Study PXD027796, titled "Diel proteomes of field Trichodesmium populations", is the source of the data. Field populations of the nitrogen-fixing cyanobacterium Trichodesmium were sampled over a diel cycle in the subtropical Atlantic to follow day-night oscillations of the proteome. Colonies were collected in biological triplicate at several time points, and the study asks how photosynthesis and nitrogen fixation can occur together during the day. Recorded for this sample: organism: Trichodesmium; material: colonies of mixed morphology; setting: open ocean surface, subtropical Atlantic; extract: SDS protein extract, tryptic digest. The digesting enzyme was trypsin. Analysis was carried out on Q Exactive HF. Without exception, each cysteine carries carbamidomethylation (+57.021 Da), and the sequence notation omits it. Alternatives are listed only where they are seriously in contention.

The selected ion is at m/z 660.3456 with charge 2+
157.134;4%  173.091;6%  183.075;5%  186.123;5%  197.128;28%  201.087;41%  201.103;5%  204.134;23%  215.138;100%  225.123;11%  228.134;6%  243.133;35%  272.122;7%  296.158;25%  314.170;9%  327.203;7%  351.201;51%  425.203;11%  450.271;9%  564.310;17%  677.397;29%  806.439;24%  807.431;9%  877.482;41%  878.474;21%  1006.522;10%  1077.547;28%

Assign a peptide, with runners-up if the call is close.
ELAEAELNVFGK
Confidence in the match: confident, 99%
Competing matches: none found

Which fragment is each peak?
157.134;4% [unknown]  173.091;6% [int AE-CO]  183.075;5% [int AE-H2O]  186.123;5% [y2-H2O+]  197.128;28% [unknown]  201.087;41% [int AE]  201.103;5% [unknown]  204.134;23% [y2+]  215.138;100% [a2+]  225.123;11% [b2-H2O+]  228.134;6% [int LN]  243.133;35% [b2+]  272.122;7% [int AEA]  296.158;25% [b3-H2O+]  314.170;9% [b3+]  327.203;7% [int LNV]  351.201;51% [y3+]  425.203;11% [b4-H2O+]  450.271;9% [y4+]  564.310;17% [y5+]  677.397;29% [y6+]  806.439;24% [y7+]  807.431;9% [unknown]  877.482;41% [y8+]  878.474;21% [unknown]  1006.522;10% [y9+]  1077.547;28% [y10+]

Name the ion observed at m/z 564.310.
Ion y5+ is the peak at m/z 564.310: the last 5 residues (NVFGK), charge 1+.

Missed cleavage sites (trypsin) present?
No.

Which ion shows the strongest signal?
The ion observed at m/z 215.138 is a2+. It represents the first 2 residues (EL), charge 1+, minus CO.